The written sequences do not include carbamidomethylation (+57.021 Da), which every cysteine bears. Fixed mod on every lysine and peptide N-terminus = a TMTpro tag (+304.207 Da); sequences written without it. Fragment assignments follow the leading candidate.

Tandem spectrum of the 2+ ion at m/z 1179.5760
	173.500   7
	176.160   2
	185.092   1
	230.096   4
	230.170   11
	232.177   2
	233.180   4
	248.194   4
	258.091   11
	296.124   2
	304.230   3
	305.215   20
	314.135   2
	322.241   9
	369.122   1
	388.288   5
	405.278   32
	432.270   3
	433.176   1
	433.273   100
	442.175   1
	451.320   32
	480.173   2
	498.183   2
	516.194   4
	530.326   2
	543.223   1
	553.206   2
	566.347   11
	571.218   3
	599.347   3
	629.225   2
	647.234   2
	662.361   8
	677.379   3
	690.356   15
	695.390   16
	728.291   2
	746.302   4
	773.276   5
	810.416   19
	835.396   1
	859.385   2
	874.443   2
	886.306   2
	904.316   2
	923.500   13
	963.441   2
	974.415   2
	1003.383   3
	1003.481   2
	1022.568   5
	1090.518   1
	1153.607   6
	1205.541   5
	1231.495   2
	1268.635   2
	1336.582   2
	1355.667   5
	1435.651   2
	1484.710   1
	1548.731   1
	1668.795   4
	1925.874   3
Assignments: 451.320 (y1 +K), 566.347 (y2 +D), 695.390 (y3 +E), 810.416 (y4 +D), 923.500 (y5 +I), 1022.568 (y6 +V), 1153.607 (y7 +M), 1268.635 (y8 +D), 1355.667 (y9 +S), 1484.710 (y10 +E), 1668.795 (y12 +PS), 1925.874 (y14 +PC), 963.441 (y14^2+), 433.273 (b1 +Q), 530.326 (b2 +P), 690.356 (b3 +C), 874.443 (b5 +PS), 1003.481 (b6 +E), 1090.518 (b7 +S), 1205.541 (b8 +D), 1336.582 (b9 +M), 1435.651 (b10 +V), 1548.731 (b11 +I), 677.379 (y3-18), 405.278 (a1), 662.361 (a3), 185.092 (int. PS), 230.096 (int. PC-28), 258.091 (int. PC), 296.124 (int. PSE-18), 314.135 (int. PSE), 433.176 (int. SDMV), 442.175 (int. PCPS), 516.194 (int. PSESD), 571.218 (int. PCPSE), 647.234 (int. PSESDM), 305.215 (tag ion)
Proposed sequence: QPCPSESDMVIDEDK - 0.99
Mods: only the fixed ones
Chemical formula: C86[13C]14H162N20[15N]4O36S2
Theoretical neutral mass: 2357.1376 Da
Mass error: -0.1 ppm
Intensity explained: 80%
Bond coverage: 13 of 14
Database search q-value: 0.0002
Species: Rattus norvegicus
Precursor neutral mass: 2357.137 Da

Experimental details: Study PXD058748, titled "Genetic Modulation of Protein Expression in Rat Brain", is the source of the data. The sample is from Rattus norvegicus. Sample conditions: material: whole brain. Proteolysis: trypsin. Data were collected with HCD fragmentation on Orbitrap Fusion.